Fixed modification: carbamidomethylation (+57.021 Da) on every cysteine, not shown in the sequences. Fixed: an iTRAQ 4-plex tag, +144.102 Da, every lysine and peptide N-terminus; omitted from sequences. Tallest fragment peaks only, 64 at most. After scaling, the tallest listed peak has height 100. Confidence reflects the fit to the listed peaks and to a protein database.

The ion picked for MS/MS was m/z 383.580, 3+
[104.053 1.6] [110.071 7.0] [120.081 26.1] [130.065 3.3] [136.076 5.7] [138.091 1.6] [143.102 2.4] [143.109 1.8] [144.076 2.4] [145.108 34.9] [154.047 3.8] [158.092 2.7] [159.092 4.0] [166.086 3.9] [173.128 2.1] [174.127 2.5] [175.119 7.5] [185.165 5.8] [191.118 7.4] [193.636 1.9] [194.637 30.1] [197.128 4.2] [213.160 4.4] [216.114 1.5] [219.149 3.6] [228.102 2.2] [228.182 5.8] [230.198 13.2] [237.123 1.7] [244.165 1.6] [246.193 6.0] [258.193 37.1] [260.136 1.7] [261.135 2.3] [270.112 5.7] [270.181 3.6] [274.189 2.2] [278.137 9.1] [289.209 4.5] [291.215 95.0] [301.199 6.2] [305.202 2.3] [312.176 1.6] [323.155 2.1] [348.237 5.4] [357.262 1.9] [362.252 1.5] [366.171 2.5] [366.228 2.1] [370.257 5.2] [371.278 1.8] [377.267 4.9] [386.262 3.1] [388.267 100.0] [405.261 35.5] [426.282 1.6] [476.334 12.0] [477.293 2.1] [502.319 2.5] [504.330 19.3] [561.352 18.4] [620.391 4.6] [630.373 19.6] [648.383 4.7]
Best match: LFVGSIPK (99%)
Modifications: only the fixed ones; Calculated mass: 1147.7209 Da; Intensity explained: 74%; Cleavages seen: 7 of 7; Residues the ladder does not order: none
Labelled peaks:
[104.053 1.6][?] [110.071 7.0][?] [120.081 26.1][immonium F] [130.065 3.3][?] [136.076 5.7][?] [138.091 1.6][?] [143.102 2.4][?] [143.109 1.8][?] [144.076 2.4][?] [145.108 34.9][intact tag] [154.047 3.8][?] [158.092 2.7][?] [159.092 4.0][?] [166.086 3.9][?] [173.128 2.1][?] [174.127 2.5][?] [175.119 7.5][?] [185.165 5.8][?] [191.118 7.4][?] [193.636 1.9][?] [194.637 30.1][y2²⁺] [197.128 4.2][?] [213.160 4.4][?] [216.114 1.5][?] [219.149 3.6][?] [228.102 2.2][?] [228.182 5.8][?] [230.198 13.2][a1] [237.123 1.7][?] [244.165 1.6][?] [246.193 6.0][?] [258.193 37.1][b1] [260.136 1.7][?] [261.135 2.3][?] [270.112 5.7][?] [270.181 3.6][?] [274.189 2.2][y1-NH3] [278.137 9.1][?] [289.209 4.5][?] [291.215 95.0][y1] [301.199 6.2][?] [305.202 2.3][?] [312.176 1.6][?] [323.155 2.1][?] [348.237 5.4][?] [357.262 1.9][?] [362.252 1.5][?] [366.171 2.5][?] [366.228 2.1][?] [370.257 5.2][y2-H2O] [371.278 1.8][?] [377.267 4.9][a2] [386.262 3.1][?] [388.267 100.0][y2] [405.261 35.5][b2] [426.282 1.6][?] [476.334 12.0][a3] [477.293 2.1][?] [502.319 2.5][?] [504.330 19.3][b3] [561.352 18.4][b4] [620.391 4.6][a5] [630.373 19.6][b5-H2O] [648.383 4.7][b5]

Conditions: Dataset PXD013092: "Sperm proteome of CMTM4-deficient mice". This one is from Mus musculus. Conditions of this sample: material: sperm; itraq mix: Cmtm4 knockout and wild type. Enzyme used for proteolysis: trypsin. Mass spectrometer: Q Exactive.